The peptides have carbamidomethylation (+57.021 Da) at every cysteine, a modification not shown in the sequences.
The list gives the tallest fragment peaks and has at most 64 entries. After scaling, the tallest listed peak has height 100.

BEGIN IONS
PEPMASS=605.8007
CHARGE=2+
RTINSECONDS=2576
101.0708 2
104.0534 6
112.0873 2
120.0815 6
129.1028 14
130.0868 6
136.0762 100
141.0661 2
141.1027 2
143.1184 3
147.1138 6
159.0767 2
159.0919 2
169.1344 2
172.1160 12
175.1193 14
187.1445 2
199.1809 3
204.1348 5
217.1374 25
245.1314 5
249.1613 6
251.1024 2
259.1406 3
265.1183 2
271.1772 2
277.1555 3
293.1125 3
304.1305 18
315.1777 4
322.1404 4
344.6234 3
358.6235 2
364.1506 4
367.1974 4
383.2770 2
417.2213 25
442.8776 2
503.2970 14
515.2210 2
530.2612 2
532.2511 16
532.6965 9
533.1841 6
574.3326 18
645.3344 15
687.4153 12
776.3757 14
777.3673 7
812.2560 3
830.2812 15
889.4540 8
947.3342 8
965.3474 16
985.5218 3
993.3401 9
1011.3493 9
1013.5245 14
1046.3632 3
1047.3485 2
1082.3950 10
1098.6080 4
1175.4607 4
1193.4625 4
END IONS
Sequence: ASYIMLDNQR, probability 99%
Modified residues: none; Molecular formula: C51H83N15O17S; Precursor error: +4.7 ppm; Intensity explained: 50%; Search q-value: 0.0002; Residues the ladder does not order: A1-S2, N8-Q9
Peak identities:
175.1193	y1
417.2213	y3
532.2511	y4
645.3344	y5
776.3757	y6
889.4540	y7
159.0767	b2
322.1404	b3
515.2210	y4-NH3
141.0661	b2-H2O
304.1305	b3-H2O
217.1374	internal IM-CO
245.1314	internal IM
249.1613	internal YI-CO
251.1024	internal SY
277.1555	internal YI
101.0708	imm Q
104.0534	imm M
112.0873	imm R-NH3
136.0762	imm Y

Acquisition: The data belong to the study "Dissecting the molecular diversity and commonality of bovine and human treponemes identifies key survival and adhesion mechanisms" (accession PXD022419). Recorded for this sample: material: cell pellet. Proteolytic enzyme: trypsin. The mass spectrometer used for acquisition was Q Exactive.